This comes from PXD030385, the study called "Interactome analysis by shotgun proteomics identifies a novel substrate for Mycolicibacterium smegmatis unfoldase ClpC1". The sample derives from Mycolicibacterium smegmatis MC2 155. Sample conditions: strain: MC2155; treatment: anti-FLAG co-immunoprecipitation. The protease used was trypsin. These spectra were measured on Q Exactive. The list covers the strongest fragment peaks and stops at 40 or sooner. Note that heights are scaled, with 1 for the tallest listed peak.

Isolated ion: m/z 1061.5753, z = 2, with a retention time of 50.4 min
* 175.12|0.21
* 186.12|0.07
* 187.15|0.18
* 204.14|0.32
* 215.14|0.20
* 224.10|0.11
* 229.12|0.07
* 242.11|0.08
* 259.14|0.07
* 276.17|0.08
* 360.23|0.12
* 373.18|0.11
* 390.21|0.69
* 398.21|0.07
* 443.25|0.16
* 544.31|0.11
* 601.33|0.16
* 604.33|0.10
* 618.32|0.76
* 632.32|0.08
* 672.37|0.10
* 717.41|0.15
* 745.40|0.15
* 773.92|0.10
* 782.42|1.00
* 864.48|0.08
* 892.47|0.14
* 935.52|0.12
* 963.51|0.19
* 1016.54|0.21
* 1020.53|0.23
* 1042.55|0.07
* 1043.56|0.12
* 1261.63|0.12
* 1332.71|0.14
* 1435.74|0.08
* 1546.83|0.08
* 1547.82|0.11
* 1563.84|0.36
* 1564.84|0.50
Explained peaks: 632.32 [b6], 745.40 [b7], 892.47 [b8], 963.51 [b9], 1020.53 [b10], 1261.63 [b13], 604.33 [a6], 864.48 [a8], 935.52 [a9]
Call: RPSGSFIFAGPSGVGKTELSK
Estimated probability: 0.90
PTMs: none | Monoisotopic mass: 2121.1219 Da | Precursor mass error: +6.7 ppm | Matched intensity: 16% | Bond coverage: 6 of 20 | Protein: ATP-dependent Clp protease ATP-binding subunit ClpC1 (clpC1, A0R574) | Species: Mycolicibacterium smegmatis | Neutral mass: 2121.136 Da | Order taken from the database: R1-F6, P11-G13, V14-K21